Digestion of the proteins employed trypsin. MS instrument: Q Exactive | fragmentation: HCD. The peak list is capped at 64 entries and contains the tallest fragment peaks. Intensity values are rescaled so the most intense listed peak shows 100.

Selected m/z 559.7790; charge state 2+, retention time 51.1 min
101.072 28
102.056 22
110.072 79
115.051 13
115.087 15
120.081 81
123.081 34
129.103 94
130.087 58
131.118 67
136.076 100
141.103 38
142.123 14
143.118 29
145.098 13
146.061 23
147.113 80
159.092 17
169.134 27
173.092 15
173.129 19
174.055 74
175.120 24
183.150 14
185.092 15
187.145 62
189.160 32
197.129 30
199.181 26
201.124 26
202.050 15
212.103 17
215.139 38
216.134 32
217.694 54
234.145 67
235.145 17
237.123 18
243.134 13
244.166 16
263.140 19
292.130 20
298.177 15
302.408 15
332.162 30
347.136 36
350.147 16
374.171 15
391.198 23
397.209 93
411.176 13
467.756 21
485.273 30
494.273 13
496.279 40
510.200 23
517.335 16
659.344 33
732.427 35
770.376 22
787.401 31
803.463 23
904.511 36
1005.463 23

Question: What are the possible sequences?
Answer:
  IW(diox)QYVYSK | 0.90

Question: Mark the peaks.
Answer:
- imm(Q), 101.07
- y1-H2O, 129.10
- y1-NH3, 130.09
- imm(Y), 136.08
- y1, 147.11
- imm(W), 159.09
- y2-H2O, 216.13
- y2, 234.15
- b2, 332.16
- internal QYV, 391.20
- y3, 397.21
- y4, 496.28
- internal W(diox)QY, 510.20
- y5, 659.34
- y6-NH3, 770.38
- y6, 787.40
- y7, 1005.46

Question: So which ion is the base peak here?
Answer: m/z 136.076 represents imm(Y), namely the immonium ion of tyrosine.

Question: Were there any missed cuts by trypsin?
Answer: None present.